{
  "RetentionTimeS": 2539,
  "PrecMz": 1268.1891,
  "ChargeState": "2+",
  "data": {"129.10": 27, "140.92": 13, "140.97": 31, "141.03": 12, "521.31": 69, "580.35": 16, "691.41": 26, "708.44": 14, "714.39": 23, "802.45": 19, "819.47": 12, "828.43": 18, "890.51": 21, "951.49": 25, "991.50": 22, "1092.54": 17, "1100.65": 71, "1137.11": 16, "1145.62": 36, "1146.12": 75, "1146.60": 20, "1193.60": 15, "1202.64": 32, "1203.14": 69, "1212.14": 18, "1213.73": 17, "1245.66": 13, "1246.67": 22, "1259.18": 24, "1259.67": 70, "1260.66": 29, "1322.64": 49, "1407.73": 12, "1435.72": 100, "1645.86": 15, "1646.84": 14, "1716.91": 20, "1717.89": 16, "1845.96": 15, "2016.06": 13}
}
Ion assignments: {"y4": 521.31, "y6 +GI": 691.41, "y7 +Q": 819.47, "y8 +A": 890.51, "y10 +PL": 1100.65, "y11 +L": 1213.73, "b6": 714.39, "b7 +N": 828.43, "b8 +Y": 991.50, "b9 +T": 1092.54, "b10 +T": 1193.60, "b11 +E": 1322.64, "b12 +L": 1435.72, "b14 +PL": 1645.86, "b17++ +AQG": 951.49, "b20++ +IKF": 1145.62, "b21++ +N": 1202.64, "y7-NH3": 802.45, "p-H2O++": 1259.18, "p-NH3++": 1259.67, "internal PLAQGI": 580.35, "b20++ isotope": 1146.12, "b21++ isotope": 1203.14}
Proposed peptide: RQTNTINYTTELPLAQGIKFNL
Confidence: confident, 99%
Close rivals: n/a
Modifications: none
Mass error: +5.7 ppm
Explained intensity: 74%
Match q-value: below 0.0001
Protein: aldehyde dehydrogenase (NAD(+)) (Celly_1128, F0RFK8)
Position in protein: 496-517
Taxon: Cellulophaga lytica
Observed mass: 2534.364 Da

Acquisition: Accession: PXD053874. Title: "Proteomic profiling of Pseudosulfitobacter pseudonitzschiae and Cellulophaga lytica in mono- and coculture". The study covers Cellulophaga lytica and Pseudosulfitobacter pseudonitzschiae. Conditions of this sample: material: cells from agar colonies; medium: RMAR agar (1.2% agar). The protein sample was treated with trypsin for digestion. Fragment spectra were generated by HCD and measured on Orbitrap Exploris 480.